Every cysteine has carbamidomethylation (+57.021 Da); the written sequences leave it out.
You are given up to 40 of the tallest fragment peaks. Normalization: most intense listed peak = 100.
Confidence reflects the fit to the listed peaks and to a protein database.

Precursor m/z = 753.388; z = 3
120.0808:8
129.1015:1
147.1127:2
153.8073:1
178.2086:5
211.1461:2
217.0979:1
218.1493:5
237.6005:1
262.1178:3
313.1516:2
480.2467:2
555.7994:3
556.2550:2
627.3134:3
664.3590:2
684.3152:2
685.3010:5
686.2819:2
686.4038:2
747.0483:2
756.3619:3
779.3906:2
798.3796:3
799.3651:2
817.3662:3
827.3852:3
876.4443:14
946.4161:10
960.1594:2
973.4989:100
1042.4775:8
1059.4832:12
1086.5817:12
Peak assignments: imm F (120.0808), y1-H2O (129.1015), y1 (147.1127), y2 (218.1493), b2 (262.1178), int PNT (313.1516), int PPDVA (480.2467), b5-H2O (556.2550), int PPDVAF (627.3134), y6 (664.3590), y7 (779.3906), b7 (817.3662), y8 (876.4443), y9 (973.4989), b9 (1059.4832), y10 (1086.5817)
Putative IDs:
1. FNPNTGWELILPPDVAFEAK	confident
Formula: C107H156N24O30
Monoisotopic mass: 2257.1419 Da
Backbone bonds with an ion: 10 of 19
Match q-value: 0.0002
From protein: DNA-directed RNA polymerase III subunit RPC5 (LOC113494687, A0A7E5VL33)
Residues: 382-401
Measured neutral mass: 2257.142 Da
Stretches of unproven order: F1-N2, P3-W7, E8-L9, V15-E18

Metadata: Organisms in this study: Spodoptera frugiperda and Trichoplusia ni. Conditions of this sample: strain: High Five; material: cells; extract: tryptic peptides, high pH reversed-phase prefractionated; method: MaxQuant Andromeda peak list, HCD FTMS. Enzymatic digestion was performed using trypsin. Processing: isotope clusters collapsed and converted to charge 1; other peaks left as measured.